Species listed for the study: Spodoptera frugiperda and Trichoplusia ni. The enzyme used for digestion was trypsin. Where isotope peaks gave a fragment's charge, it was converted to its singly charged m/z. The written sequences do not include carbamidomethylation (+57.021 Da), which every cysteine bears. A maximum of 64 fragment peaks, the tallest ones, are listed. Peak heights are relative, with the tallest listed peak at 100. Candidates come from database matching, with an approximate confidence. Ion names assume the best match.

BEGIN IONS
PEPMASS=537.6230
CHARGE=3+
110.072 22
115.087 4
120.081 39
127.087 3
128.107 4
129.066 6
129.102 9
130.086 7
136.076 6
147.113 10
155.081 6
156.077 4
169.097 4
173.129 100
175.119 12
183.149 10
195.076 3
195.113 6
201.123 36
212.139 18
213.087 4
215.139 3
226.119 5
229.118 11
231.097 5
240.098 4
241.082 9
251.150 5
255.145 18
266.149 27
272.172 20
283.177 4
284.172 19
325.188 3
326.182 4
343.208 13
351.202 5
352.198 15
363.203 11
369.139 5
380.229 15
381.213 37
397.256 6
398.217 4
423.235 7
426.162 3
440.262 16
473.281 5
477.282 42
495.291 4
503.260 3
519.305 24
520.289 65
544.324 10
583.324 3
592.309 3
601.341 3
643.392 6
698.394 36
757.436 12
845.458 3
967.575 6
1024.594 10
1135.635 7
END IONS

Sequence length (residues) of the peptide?
Residue count: 14.

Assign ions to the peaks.
y1 = 147.113, y2 = 284.172, y3 = 397.256, y4 = 544.324, y5 = 643.392, y6 = 757.436, y8 = 967.575, y9 = 1024.594, b2 = 201.123, y1-H2O = 129.102, y1-NH3 = 130.086, y3-NH3 = 380.229, y10-NH3 = 1135.635, a2 = 173.129, PIN internal = 325.188, FLH internal = 398.217, immonium H = 110.072, immonium F = 120.081

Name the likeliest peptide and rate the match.
1. SLEEQGPINVFLHK (99%)

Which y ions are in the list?
y1, y2, y3, y4, y5, y6, y8 and y9.

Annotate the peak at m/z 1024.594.
The peak at m/z 1024.594 is the ion y9, which here means the last 9 residues (GPINVFLHK), charge 1+.

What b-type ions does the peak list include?
b2.

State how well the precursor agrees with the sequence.
Error in ppm: +0.5 (calculated m/z 537.6227).